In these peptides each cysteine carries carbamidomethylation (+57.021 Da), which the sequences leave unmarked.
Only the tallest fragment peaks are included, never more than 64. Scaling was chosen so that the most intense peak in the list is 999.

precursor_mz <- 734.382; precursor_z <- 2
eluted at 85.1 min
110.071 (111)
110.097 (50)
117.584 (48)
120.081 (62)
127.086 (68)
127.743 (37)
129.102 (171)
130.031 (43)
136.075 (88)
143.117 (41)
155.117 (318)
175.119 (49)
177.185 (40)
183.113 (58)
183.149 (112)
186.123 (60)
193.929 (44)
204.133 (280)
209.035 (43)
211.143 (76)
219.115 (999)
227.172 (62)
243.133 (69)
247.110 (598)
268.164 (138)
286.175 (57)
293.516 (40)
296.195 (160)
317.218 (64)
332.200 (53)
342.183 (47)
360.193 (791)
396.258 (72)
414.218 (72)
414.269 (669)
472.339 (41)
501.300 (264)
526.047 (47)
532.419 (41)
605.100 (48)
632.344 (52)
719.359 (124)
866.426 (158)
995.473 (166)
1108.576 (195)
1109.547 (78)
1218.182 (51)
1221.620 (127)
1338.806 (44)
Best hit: M(+15.99)VLLEFSMSPLGK
Assignment confidence: very strong
Modified residues: oxidation on M1
Formula: C66H110N14O19S2
Calculated monoisotopic mass: 1466.7513 Da
Matched intensity: 70%
Bond coverage: 8 of 12
From protein: Thiamine-binding protein domain-containing protein (NITMOv2_1746, A0A0K2GB19)
Location: 1-13
Neutral mass: 1466.749 Da
Order taken from the database: M1-V2, E5-S7, G12-K13
Peak assignments:
mz,ion
204.133,y2
317.218,y3
414.269,y4
501.300,y5
632.344,y6
995.473,y9
247.110,b2
360.193,b3
129.102,y1-H2O
186.123,y2-H2O
396.258,y4-H2O
183.113,b2-CH4SO
296.195,b3-CH4SO
342.183,b3-H2O
219.115,a2
332.200,a3
183.149,int PL-CO
211.143,int PL
227.172,int LL
243.133,int LE
268.164,int PLG
120.081,imm F

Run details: The biological source of the sample is Nitrospira moscoviensis. Sample conditions: run type: fraction series; strain: M-1; genome: NZ_CP011801.1; material: cells; medium: NOB mineral salts medium with nitrite; setting: membrane bioreactor, steady state; extract: soluble protein fraction, high pH reversed-phase fractionated; fraction: high pH fraction 7. For digestion, trypsin was used. Instrument for these spectra: Q Exactive.